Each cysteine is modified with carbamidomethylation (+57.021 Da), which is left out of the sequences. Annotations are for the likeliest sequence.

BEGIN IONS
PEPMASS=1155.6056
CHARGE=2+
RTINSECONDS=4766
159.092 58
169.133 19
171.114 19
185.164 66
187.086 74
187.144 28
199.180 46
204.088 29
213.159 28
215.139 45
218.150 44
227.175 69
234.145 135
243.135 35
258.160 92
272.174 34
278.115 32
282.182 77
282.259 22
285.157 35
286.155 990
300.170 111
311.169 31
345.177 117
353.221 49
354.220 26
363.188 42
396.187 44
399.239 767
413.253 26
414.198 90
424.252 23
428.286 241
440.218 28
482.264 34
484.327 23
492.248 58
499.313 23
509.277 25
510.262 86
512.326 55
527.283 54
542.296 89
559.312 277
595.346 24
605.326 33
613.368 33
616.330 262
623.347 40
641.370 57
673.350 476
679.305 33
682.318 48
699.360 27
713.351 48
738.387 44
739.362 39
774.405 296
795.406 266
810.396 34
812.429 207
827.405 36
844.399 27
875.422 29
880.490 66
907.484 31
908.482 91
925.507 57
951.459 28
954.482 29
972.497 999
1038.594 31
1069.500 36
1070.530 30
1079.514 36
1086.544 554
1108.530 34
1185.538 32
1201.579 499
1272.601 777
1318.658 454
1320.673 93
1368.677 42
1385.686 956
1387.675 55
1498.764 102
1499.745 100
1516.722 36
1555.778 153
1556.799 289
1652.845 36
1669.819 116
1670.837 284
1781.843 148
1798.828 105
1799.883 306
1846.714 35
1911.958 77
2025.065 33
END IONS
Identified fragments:
972.50  y10
286.16  b2
1385.69  y14
1272.60  y13
399.24  b3
1086.54  y11
1201.58  y12
673.35  y7
774.41  y8
559.31  y5
795.41  b7-NH3
616.33  y6
812.43  b7
1555.78  y16
1781.84  y18-NH3
234.15  y2
345.18  y3-H2O
1669.82  y17
300.17  internal WL
1498.76  y15
1320.67  b12-H2O
258.16  a2
908.48  b8-NH3
414.20  internal IENG
542.30  internal WLIE
1911.96  y19
227.18  internal LI
159.09  imm(W)
641.37  b5
925.51  b8
512.33  b4
199.18  internal LI-CO
215.14  internal IE-CO
738.39  b6-NH3
1368.68  y14-NH3
363.19  y3
623.35  b5-H2O
1069.50  y11-NH3
243.14  internal IE
285.16  internal NGI
272.17  internal WL-CO
613.37  a5
2025.07  y20
311.17  internal GGPV
1038.59  b9
954.48  y10-H2O
413.25  internal WLI
484.33  a4
171.11  internal GI
Candidate: VWLIENGILADNPTTGGPVESK, very strong
Mods: none
Backbone bonds with an ion: 17 of 21
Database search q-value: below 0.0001
Species: Sordaria macrospora
Measured neutral mass: 2309.197 Da

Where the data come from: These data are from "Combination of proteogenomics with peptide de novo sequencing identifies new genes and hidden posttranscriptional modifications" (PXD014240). The sample analysed here came from Sordaria macrospora. Sample conditions: strain: R19027 (wild type); genotype: wild type; genome: PRJNA391581; material: mycelium; time: 7 days; medium: BMM liquid medium; method: trypsin digestion, pH 8. The protease here was trypsin.